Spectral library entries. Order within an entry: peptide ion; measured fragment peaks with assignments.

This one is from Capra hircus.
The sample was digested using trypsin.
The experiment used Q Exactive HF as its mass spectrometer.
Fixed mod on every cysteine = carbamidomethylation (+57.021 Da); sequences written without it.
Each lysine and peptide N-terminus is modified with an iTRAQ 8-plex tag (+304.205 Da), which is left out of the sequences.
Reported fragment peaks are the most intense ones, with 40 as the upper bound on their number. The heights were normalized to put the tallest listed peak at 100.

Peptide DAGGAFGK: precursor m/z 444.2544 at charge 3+
101.071 (5) 102.055 (8) 110.071 (18) 129.102 (4) 136.075 (4)
139.087 (5) 141.103 (9) 143.103 (4) 145.101 (7) 147.109 (13)
153.108 (28) 159.104 (6) 163.112 (5) 177.103 (5)[FG-28 internal] 191.118 (7)
201.183 (21) 203.183 (11) 205.097 (4)[FG internal] 205.191 (6) 219.192 (15)
221.195 (9) 223.138 (6) 226.161 (6)[y1^2+] 246.142 (9) 274.652 (7)
305.209 (22)[intact tag] 323.218 (7) 374.229 (4) 420.236 (56)[b1] 451.316 (28)[y1]
463.278 (5)[a2] 491.274 (15)[b2] 508.336 (100)[y2] 548.292 (20)[b3] 566.182 (7)
577.323 (10)[a4] 605.315 (89)[b4] 648.357 (30)[a5] 655.408 (13)[y3] 676.355 (33)[b5]
Posterior probability: 0.99